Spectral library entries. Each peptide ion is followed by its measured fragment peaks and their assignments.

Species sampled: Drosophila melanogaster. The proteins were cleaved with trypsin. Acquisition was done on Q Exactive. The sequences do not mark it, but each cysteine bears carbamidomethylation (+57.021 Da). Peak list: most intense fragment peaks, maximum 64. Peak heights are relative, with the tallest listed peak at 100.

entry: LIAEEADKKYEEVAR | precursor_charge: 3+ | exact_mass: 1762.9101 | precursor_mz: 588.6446
129.1021 (17) 136.0753 (4)(immonium Y) 147.1122 (3) 157.1336 (3)(internal IA-28) 167.0191 (4)
173.0919 (6)(internal AE-28) 173.1278 (3) 175.1186 (7)(y1) 178.0534 (4) 185.1280 (3)(internal IA)
187.1436 (2) 199.1802 (78)(a2) 201.0867 (12)(internal AE) 201.1227 (6) 210.0250 (15)
226.1179 (3) 227.1749 (22)(b2) 244.1292 (5)(internal DK) 257.1965 (3)(internal KK) 258.1434 (2)
298.1034 (2)(internal EAD-18) 298.2109 (3)(b3) 314.2062 (4) 316.1126 (2)(internal EAD) 330.1296 (7)(internal AEE)
345.2248 (4)(y3) 359.2016 (3) 378.0469 (4) 401.1655 (3)(internal AEEA) 474.2651 (7)(y4)
483.5706 (2) 508.5666 (3) 511.7845 (12)(y8^2) 513.2568 (3)(y13^3) 516.1942 (5)
522.2658 (6) 550.9457 (2)(y14^3) 569.2957 (2)(y9^2) 603.3058 (9)(y5) 604.8169 (8)(y10^2)
605.3175 (8)(y10^2 iso1) 635.3485 (3) 660.3334 (6)(y11-18^2) 669.3356 (14)(y11^2) 722.3802 (5)
724.8565 (4)(y12-18^2) 725.3481 (4)(y12-17^2) 733.8588 (16)(y12^2) 760.3666 (7)(y13-18^2) 764.3676 (11)
766.3723 (27)(y6) 769.3774 (100)(y13^2) 772.3801 (5) 825.9182 (13)(y14^2) 826.4213 (15)(y14^2 iso1)
836.4276 (4) 847.4264 (2) 876.4199 (3) 893.4454 (11) 894.4669 (22)(y7)
1022.5645 (9)(y8) 1137.5931 (7)(y9) 1208.6266 (3)(y10) 1337.6727 (3)(y11)
Match probability: 99%

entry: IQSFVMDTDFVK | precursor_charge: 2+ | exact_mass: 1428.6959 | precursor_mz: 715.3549
101.0711 (6)(immonium Q) 110.0712 (5) 120.0805 (19)(immonium F) 129.1021 (14)(y1-18) 130.0859 (7)(y1-17)
131.1177 (44) 136.0755 (8) 147.1126 (15)(y1) 159.1125 (4) 175.1184 (4)
178.0530 (12) 198.0869 (5)(internal QS-18) 199.0713 (4) 207.1120 (7)(internal SF-28) 208.0969 (8)
210.0246 (38) 211.0087 (17) 214.1550 (6)(a2) 216.0981 (6)(internal QS) 219.1494 (5)
225.1227 (24)(b2-17) 235.1070 (8)(internal SF) 242.1493 (53)(b2) 246.1806 (6)(y2) 294.1454 (5)
311.1711 (11)(b3-18) 314.1702 (6) 329.1816 (17)(b3) 334.1747 (11)(internal SFV) 345.1540 (5)
346.1406 (6)(internal VMD) 364.1528 (5) 383.1910 (6) 393.2501 (13)(y3) 401.2032 (8)
445.2095 (5) 458.2398 (5)(b4-18) 463.1509 (6)(internal MDTD) 496.2777 (10) 508.2756 (6)(y4)
514.2859 (12) 562.2200 (5) 567.3119 (4) 578.2440 (5) 585.3217 (4)
609.3223 (26)(y5) 610.2141 (5) 649.8034 (14)(y11-18^2) 681.2960 (4) 706.3372 (5)
709.2856 (10) 724.3482 (22)(y6) 778.2927 (4) 796.3181 (7) 855.3901 (50)(y7)
925.3715 (5) 943.3803 (6) 954.4579 (36)(y8) 1042.4486 (4) 1101.5249 (27)(y9)
1170.5417 (6)(y10-18) 1188.5601 (100)(y10) 1299.5957 (12)(y11-17) 1300.5698 (4)
Match probability: 99%